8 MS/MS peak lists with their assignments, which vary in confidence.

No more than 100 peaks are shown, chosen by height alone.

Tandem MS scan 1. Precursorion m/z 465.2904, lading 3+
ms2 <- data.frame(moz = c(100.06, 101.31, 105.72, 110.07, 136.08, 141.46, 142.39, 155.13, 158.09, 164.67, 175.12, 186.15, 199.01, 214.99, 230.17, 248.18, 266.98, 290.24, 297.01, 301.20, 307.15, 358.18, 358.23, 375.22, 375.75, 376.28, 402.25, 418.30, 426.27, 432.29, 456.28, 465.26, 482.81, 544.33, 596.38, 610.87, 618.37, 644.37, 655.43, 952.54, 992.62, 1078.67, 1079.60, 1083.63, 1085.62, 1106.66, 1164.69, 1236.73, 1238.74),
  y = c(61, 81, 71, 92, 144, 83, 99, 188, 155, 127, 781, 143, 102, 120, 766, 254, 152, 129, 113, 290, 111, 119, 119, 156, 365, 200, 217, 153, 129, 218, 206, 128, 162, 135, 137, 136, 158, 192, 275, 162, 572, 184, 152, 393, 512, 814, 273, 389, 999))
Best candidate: (tmt)-YK(tmt)IENIR, probability 55%
Peak labels:
y1: 175.12
y3: 402.25
y5: 644.37
b2^2: 375.75
b3^2: 432.29
b4: 992.62
b5: 1106.66
y1-NH3: 158.09
a5: 1078.67
imm Y: 136.08
cleaved tag: 230.17

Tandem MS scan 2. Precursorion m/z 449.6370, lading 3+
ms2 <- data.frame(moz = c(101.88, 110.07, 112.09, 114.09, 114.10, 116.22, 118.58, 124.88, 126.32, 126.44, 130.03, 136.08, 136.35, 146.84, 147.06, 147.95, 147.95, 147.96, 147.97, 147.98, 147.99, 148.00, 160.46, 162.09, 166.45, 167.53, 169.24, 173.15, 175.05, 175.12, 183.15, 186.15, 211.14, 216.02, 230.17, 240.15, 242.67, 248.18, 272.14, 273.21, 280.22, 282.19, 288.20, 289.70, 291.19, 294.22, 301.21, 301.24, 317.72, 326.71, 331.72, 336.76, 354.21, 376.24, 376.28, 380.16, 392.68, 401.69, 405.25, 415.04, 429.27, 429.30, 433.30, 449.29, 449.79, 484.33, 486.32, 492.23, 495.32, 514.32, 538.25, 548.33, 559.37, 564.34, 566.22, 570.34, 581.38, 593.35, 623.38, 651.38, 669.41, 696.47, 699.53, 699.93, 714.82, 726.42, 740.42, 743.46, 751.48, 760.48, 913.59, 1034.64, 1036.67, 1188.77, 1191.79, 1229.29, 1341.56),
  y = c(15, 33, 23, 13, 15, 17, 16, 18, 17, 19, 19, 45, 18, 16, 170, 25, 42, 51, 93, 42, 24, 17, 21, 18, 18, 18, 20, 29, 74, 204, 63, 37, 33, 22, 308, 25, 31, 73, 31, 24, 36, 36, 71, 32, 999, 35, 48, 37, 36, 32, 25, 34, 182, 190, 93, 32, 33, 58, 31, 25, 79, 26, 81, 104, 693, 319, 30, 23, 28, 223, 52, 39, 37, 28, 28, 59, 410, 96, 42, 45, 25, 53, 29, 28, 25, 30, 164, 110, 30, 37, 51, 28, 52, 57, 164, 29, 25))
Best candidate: none found

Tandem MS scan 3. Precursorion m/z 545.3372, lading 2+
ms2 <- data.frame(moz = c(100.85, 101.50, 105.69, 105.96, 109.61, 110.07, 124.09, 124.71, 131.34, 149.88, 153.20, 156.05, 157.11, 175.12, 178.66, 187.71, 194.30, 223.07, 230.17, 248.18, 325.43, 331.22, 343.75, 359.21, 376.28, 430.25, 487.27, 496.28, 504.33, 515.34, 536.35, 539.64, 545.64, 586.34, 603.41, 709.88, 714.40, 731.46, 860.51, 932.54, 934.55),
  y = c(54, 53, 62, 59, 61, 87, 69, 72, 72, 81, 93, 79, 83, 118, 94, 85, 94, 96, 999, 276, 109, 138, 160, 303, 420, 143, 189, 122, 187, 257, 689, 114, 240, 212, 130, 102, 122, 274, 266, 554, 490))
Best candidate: no confident match

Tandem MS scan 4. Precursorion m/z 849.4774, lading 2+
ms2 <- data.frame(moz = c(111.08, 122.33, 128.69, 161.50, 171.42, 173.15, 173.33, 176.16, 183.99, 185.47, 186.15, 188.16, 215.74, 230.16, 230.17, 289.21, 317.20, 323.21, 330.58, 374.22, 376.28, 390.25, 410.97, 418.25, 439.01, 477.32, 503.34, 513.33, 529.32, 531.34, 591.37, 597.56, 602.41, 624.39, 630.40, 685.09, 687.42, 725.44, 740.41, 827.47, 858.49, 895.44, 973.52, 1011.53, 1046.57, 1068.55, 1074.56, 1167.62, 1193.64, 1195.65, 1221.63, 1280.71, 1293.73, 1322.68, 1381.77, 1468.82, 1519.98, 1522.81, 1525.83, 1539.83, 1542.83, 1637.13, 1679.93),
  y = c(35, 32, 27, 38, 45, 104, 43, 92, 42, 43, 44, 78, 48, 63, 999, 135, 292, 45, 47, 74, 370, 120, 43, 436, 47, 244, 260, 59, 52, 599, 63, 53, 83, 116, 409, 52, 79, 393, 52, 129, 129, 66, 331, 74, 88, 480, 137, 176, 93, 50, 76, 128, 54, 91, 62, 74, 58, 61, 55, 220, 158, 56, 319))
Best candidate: no confident match

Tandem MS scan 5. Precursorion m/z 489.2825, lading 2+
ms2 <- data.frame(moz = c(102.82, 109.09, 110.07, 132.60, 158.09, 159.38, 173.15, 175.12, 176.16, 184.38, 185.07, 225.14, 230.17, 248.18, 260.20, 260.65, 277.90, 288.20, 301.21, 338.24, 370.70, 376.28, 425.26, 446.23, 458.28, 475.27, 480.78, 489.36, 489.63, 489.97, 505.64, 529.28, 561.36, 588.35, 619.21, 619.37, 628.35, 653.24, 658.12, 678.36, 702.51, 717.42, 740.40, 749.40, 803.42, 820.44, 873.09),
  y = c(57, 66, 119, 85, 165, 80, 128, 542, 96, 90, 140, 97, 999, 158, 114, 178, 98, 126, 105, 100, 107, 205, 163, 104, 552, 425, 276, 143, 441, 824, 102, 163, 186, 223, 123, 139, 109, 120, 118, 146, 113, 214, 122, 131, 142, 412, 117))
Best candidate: no peptide assigned

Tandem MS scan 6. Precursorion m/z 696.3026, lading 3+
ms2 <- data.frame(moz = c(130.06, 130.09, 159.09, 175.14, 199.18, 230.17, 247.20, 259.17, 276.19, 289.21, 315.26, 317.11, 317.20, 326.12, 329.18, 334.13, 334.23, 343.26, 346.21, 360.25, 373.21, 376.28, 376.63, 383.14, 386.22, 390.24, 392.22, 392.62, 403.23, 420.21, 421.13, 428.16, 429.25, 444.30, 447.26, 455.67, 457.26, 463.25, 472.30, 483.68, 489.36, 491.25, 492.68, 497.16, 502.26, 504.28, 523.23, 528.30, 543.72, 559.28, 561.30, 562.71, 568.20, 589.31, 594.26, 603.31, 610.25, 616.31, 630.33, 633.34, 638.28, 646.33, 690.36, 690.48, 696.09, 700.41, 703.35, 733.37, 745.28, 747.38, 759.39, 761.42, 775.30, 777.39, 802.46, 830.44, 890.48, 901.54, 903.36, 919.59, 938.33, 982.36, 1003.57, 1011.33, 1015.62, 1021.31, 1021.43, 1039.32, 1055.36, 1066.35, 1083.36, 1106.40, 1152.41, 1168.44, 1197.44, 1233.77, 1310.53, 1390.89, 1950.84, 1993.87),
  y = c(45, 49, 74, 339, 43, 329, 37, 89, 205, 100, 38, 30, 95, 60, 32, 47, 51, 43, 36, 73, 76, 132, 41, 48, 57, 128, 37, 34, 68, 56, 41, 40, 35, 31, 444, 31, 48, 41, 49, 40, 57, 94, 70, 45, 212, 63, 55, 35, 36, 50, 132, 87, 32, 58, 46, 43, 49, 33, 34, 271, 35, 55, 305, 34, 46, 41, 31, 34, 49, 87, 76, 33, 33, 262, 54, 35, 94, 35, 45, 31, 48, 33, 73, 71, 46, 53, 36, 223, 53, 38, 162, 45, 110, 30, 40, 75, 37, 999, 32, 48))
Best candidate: no confident match

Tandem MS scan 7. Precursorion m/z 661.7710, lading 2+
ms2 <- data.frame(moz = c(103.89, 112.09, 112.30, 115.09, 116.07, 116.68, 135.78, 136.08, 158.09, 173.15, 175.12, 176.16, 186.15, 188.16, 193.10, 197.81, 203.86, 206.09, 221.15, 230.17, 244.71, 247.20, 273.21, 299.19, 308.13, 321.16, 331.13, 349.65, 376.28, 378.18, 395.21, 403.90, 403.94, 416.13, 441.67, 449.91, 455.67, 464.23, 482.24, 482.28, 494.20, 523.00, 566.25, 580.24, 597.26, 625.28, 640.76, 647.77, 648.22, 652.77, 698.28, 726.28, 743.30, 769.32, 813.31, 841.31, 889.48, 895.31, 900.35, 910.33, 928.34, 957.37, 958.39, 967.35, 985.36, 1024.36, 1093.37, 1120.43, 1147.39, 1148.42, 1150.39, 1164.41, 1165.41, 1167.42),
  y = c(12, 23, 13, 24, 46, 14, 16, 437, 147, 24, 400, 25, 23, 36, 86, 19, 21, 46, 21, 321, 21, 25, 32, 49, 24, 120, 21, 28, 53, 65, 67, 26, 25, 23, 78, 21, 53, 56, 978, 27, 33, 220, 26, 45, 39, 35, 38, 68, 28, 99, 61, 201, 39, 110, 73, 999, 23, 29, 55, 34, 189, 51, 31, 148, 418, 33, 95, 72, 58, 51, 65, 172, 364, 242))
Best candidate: not identified

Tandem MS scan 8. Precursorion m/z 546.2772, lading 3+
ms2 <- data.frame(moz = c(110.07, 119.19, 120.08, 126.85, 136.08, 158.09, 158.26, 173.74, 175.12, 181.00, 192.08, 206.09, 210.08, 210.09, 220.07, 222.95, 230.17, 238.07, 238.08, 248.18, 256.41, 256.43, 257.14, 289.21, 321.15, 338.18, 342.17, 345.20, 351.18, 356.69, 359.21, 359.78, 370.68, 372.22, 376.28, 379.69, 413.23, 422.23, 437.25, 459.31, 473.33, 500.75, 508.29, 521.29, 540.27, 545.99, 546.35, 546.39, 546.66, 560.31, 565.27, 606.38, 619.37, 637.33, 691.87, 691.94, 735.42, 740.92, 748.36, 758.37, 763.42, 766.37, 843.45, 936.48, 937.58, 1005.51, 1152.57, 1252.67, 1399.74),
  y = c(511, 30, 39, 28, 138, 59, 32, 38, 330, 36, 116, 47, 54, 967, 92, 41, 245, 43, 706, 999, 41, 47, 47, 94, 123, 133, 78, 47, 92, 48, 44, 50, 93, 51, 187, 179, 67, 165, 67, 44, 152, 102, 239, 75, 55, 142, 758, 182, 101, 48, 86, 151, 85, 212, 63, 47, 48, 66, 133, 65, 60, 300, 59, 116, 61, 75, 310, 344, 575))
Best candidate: unassigned

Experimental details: Organism(s): Canis lupus familiaris. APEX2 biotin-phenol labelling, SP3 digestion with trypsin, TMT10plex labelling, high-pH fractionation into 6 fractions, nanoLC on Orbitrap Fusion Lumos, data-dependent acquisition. Proteolytic enzyme: trypsin. Run on Orbitrap Fusion Lumos.